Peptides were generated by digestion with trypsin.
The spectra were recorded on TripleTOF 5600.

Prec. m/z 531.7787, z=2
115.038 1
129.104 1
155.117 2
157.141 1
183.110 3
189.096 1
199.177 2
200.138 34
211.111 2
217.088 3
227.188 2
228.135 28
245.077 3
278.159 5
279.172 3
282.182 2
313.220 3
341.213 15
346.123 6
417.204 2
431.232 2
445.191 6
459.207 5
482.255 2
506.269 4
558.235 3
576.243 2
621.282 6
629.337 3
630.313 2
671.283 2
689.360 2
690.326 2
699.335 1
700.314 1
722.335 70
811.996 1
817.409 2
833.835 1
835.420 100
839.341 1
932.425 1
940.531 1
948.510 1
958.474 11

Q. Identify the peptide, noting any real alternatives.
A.
1. NLITDEVMK: 99%

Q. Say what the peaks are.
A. 129.104 -> y1-H2O; 200.138 -> a2; 211.111 -> b2-NH3; 228.135 -> b2; 245.077 -> int DE; 278.159 -> y2; 313.220 -> a3; 341.213 -> b3; 346.123 -> int TDE; 445.191 -> int TDEV; 459.207 -> int ITDE; 506.269 -> y4; 621.282 -> y5; 722.335 -> y6; 817.409 -> y7-H2O; 835.420 -> y7; 948.510 -> y8